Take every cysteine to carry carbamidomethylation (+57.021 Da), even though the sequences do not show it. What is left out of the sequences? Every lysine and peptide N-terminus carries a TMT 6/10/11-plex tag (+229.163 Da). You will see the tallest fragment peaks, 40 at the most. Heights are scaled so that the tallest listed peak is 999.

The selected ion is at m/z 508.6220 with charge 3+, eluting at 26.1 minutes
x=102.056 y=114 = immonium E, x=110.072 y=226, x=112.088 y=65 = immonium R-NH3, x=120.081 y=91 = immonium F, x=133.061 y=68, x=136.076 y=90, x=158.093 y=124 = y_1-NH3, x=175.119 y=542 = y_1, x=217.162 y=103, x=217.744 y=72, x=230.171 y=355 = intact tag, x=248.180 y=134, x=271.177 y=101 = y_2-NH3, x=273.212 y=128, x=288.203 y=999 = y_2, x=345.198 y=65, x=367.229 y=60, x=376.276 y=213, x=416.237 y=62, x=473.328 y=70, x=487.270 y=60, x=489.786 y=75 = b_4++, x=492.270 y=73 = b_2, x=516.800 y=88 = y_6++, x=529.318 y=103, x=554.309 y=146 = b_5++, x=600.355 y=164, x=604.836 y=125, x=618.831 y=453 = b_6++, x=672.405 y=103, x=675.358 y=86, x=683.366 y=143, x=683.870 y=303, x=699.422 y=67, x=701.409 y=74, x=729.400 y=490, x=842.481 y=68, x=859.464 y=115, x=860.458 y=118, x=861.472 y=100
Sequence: FDKEEEIR, 0.99
Molecular formula: C62[13C]8H112N14[15N]2O21
Theoretical neutral mass: 1522.8397 Da
Error: +2.9 ppm
Intensity explained: 49%
Bonds covered: 5 of 7
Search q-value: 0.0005
Order taken from the database: F1-D2, K3-E4

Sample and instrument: The sample is from Rattus norvegicus. Sample details: material: adenohypophysis; multiplexed conditions: negative control and GnRH (gonadorelin) treated. The protease here was trypsin. Mass spectrometer: Q Exactive HF. Fragmentation method: HCD.